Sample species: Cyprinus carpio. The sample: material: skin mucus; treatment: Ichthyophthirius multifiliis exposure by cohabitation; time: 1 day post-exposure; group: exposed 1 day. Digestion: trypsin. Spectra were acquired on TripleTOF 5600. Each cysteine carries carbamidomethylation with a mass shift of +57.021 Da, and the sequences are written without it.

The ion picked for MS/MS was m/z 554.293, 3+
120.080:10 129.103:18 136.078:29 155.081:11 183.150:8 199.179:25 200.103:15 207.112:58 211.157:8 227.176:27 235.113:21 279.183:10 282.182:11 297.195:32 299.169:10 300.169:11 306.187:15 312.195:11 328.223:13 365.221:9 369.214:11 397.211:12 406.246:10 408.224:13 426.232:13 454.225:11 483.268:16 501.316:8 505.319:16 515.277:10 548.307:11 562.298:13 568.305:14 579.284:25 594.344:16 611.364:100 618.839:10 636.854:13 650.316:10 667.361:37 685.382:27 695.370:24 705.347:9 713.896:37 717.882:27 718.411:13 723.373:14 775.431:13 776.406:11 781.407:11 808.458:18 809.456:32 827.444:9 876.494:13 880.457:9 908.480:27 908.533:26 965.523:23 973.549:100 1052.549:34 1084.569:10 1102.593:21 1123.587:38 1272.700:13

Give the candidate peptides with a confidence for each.
AYGPGIEPTGNVVMKK
Confidence: 0.99

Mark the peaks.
[(406.246, "y3"), (505.319, "y4"), (876.494, "y8"), (973.549, "y9"), (1102.593, "y10"), (1272.700, "y12"), (636.854, "y12++"), (685.382, "y13++"), (713.896, "y14++"), (129.103, "y1-H2O"), (1084.569, "y10-H2O"), (207.112, "a2"), (397.211, "int. PGIE"), (136.078, "imm. Y")]

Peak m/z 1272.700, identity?
The m/z 1272.700 peak is y12, meaning the last 12 residues (GIEPTGNVVMKK), charge 1+.